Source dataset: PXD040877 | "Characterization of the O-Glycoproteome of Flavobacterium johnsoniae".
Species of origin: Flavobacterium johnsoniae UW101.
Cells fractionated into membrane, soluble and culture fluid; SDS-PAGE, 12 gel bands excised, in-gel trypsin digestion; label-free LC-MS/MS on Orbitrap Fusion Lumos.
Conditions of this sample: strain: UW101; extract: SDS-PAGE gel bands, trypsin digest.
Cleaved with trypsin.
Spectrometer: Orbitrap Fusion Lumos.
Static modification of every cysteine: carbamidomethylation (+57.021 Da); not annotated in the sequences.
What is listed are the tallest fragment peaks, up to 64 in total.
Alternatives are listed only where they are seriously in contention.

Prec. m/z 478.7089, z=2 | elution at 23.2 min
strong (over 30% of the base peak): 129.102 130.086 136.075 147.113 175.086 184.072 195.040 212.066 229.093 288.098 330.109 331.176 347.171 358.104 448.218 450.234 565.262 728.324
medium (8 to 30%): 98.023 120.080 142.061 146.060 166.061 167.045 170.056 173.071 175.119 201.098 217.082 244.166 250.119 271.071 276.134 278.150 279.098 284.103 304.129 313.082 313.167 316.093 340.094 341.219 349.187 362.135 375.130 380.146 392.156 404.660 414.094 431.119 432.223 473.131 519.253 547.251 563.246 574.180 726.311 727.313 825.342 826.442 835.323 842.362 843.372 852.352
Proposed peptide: NNYDTW[+15.9949]K, probability 0.90
Formula: C42H57N11O15; Theoretical neutral mass: 955.4036 Da; From protein: cellulase (Fjoh_1022, A5FL64); Position in protein: 45-51; Precursor neutral mass: 955.403 Da
Peak assignments:
y1 +K	147.11
y2 +W[+15.9949]	349.19
y3 +T	450.23
y4 +D	565.26
y5 +Y	728.32
y6 +N	842.36
b2 +NN	229.09
b3 +Y	392.16
y1-H2O	129.10
y1-NH3	130.09
y2-H2O	331.18
y3-H2O	432.22
y4-H2O	547.25
y6-NH3	825.34
b2-NH3	212.07
b3-NH3	375.13
a2	201.10
YDT-H2O internal	362.14
YDT internal	380.15
imm. Y	136.08
y6 M+1	843.37